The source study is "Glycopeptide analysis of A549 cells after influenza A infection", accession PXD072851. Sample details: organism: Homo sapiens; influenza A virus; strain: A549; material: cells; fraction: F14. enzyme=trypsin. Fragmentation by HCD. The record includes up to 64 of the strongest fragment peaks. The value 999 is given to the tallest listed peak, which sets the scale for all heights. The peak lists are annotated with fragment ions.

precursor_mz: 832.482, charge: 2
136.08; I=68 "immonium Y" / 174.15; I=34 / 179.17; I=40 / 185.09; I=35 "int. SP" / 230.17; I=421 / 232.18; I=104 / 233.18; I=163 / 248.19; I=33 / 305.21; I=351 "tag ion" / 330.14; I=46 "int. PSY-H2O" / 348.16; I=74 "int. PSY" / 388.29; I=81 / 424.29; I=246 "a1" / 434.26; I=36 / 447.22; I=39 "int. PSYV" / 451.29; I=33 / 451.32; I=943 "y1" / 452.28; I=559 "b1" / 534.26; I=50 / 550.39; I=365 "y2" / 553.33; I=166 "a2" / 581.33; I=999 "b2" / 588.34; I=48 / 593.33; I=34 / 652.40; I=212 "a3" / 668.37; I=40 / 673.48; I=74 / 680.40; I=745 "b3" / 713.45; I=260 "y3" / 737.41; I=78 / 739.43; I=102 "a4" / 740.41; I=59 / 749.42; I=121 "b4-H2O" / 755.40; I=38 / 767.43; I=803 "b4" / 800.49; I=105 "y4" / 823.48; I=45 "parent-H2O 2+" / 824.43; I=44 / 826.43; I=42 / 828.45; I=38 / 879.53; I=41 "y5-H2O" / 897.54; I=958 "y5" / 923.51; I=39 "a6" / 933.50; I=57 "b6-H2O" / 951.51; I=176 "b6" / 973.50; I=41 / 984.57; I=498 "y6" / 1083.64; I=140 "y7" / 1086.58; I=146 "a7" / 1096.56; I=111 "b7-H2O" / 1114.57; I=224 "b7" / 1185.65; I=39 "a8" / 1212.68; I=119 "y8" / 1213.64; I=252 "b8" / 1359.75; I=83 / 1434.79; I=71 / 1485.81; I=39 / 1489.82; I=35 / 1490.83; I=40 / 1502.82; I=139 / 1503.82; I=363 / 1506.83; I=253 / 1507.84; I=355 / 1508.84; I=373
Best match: [TMTpro]-FEVSPSYVK[TMTpro]
Confidence in the match: almost certain, 99%
Other candidates: none
Modifications: a TMTpro tag on the N-terminus and a TMTpro tag on K9
Chemical formula: C66[13C]14H124N12[15N]4O21
Cleavages seen: 8 of 8
From protein: SWI/SNF-related matrix-associated actin-dependent regulator of chromatin subfamily A member 1 (SMARCA1, P28370)
Location: 171-179